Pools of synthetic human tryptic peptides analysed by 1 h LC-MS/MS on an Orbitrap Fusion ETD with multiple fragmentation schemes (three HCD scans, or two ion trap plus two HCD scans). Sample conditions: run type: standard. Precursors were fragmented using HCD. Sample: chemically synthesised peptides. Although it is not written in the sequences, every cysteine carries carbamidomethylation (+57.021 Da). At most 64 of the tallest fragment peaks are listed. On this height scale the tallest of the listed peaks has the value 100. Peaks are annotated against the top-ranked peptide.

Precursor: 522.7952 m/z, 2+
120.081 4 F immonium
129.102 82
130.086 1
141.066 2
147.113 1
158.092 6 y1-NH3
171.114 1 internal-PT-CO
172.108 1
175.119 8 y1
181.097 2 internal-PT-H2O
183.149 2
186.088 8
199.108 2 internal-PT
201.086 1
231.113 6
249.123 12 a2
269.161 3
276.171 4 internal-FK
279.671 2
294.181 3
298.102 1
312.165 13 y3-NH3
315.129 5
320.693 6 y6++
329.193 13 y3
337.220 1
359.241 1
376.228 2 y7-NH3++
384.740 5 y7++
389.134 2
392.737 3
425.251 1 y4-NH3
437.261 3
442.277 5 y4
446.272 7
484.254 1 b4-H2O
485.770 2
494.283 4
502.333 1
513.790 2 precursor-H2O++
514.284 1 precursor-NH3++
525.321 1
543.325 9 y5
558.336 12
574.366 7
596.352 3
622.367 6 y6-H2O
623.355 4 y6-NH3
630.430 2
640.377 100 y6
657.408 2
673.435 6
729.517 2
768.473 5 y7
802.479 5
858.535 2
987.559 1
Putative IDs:
1) EFKPTLPGR	0.99
Precursor error: -0.5 ppm
Neutral mass: 1043.576 Da
Stretches of unproven order: E1-F2, P7-G8